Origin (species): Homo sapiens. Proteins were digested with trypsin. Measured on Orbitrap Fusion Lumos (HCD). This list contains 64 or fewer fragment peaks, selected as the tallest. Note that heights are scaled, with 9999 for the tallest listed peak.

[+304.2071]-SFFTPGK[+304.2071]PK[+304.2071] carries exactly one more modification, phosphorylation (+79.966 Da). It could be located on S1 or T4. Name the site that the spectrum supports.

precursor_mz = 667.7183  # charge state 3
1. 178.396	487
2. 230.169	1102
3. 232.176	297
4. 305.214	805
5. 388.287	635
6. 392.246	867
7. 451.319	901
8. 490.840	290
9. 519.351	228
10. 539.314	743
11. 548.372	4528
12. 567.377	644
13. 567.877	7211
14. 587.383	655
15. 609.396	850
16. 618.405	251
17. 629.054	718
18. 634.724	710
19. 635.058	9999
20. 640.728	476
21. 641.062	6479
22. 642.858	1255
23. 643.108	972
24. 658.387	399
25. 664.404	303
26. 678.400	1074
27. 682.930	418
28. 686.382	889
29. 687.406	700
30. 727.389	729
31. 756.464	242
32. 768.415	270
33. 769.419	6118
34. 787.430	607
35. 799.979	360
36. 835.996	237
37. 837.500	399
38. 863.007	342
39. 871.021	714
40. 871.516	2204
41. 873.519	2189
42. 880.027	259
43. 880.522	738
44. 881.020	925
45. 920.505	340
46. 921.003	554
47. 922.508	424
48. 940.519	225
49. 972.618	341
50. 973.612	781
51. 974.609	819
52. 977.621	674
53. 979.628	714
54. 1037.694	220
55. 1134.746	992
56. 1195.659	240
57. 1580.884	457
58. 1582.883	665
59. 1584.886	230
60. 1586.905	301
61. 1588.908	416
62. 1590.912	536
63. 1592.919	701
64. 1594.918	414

Judged by b1 at 392.246, b2 at 539.314 and b3 at 686.382, the fit is to T4 and not to S1. The site is T4: [+304.2071]-SFFT[+79.9663]PGK[+304.2071]PK[+304.2071].

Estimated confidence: near certain, 99%
Fragment ions:
m/z 451.32: y1 +K[+304.2071]
m/z 548.37: y2 +P
m/z 490.84: y3 2+ +K[+304.2071]
m/z 1037.69: y4 +G
m/z 519.35: y4 2+
m/z 1134.75: y5 +P
m/z 567.88: y5 2+
m/z 658.39: y6 2+ +T[+79.9663]
m/z 392.25: b1 +[+304.2071]-S
m/z 539.31: b2 +F
m/z 686.38: b3 +F
m/z 727.39: b7 2+
m/z 609.40: y6-H3PO4 2+
m/z 682.93: y7-H3PO4 2+
m/z 756.46: y8-H3PO4 2+
m/z 769.42: b4-H3PO4
m/z 678.40: b7-H3PO4 2+
m/z 635.06: p-H3PO4 3+
m/z 587.38: internal-PGK[+304.2071]
m/z 305.21: whole tag